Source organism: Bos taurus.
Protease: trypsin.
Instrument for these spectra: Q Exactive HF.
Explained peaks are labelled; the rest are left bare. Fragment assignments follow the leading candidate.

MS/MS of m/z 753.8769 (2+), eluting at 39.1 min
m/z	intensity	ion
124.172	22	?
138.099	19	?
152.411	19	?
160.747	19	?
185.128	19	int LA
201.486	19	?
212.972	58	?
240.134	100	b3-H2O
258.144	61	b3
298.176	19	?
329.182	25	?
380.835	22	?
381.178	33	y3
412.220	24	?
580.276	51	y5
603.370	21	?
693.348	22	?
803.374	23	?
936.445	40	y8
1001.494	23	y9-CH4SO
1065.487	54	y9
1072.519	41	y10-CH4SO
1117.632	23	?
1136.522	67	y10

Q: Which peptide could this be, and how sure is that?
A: GTVLAEDQLAQM[Oxidation]SK
Posterior probability: 99%
Next best: none found

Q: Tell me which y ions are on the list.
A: y3, y5, y8, y9 and y10.

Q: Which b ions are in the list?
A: b3.

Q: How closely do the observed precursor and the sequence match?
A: m/z calculated: 753.8771. Resulting error: -0.2 ppm.

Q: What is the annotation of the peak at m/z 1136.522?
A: The ion y10 gives the peak at m/z 1136.522; it corresponds to the last 10 residues (AEDQLAQMSK), charge 1+.